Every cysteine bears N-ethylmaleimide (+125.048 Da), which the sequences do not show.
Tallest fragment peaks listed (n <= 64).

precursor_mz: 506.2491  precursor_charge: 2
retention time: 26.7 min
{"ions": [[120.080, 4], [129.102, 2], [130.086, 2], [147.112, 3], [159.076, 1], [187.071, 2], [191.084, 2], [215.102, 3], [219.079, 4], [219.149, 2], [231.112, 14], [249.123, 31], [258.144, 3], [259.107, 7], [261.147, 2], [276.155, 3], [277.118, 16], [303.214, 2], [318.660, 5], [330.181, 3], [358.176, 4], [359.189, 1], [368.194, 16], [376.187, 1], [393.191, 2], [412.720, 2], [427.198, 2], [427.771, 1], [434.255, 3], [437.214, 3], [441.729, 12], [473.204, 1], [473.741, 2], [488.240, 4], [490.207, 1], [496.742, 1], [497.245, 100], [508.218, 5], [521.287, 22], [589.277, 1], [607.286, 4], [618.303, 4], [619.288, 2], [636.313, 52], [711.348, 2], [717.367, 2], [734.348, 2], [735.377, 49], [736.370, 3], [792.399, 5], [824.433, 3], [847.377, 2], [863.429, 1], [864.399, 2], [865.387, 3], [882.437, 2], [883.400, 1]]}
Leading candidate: EFVDSMRK - 99%
Formula: C43H70N12O14S; Precursor error: -1.8 ppm; Intensity explained: 83%; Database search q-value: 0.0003; Measured neutral mass: 1010.484 Da; Residues whose order the peaks leave open: none
Fragment matches: Imm-F (120.080) | y1-18 (129.102) | y1-17 (130.086) | y1 (147.112) | internal SM-28 (191.084) | internal VD (215.102) | internal SM (219.079) | a2 (249.123) | b2-18 (259.107) | y4^2 (261.147) | b2 (277.118) | y2 (303.214) | y5^2 (318.660) | b3-18 (358.176) | y6-18^2 (359.189) | y6^2 (368.194) | b3 (376.187) | y3 (434.255) | y7^2 (441.729) | b4-18 (473.204) | internal DSMR (490.207) | p-18^2 (497.245) | y4 (521.287) | y5-18 (618.303) | y5-17 (619.288) | y5 (636.313) | y6-18 (717.367) | y6 (735.377) | b7-18 (847.377) | b7 (865.387)

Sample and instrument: The study covers Yarrowia lipolytica and Rhodotorula toruloides. Conditions of this sample: strain: IFO0880; material: cells; method: label-free data-dependent acquisition, Orbitrap Fusion Lumos. The enzyme used for digestion was trypsin. Precursors were fragmented using HCD.